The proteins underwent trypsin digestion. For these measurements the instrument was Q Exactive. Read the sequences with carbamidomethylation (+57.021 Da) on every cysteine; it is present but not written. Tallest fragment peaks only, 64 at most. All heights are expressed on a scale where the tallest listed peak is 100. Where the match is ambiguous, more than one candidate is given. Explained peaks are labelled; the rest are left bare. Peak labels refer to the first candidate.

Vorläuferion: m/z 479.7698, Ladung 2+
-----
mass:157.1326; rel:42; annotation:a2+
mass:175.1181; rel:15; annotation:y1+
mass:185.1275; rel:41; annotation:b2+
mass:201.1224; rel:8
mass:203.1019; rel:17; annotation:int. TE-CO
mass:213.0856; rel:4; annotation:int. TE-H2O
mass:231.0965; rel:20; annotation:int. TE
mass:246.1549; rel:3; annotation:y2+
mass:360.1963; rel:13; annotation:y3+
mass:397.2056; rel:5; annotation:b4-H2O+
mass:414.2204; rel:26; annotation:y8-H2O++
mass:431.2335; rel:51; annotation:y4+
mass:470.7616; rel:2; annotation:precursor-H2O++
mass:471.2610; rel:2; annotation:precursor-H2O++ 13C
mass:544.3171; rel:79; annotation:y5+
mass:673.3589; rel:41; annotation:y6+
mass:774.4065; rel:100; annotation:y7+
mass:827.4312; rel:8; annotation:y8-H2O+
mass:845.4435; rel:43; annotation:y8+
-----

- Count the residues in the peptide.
  It has 9 residues.

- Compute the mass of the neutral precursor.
  Subtract 1.00728 from the m/z and multiply the result by 2: 957.525 Da.

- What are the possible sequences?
  IATELANAR (high)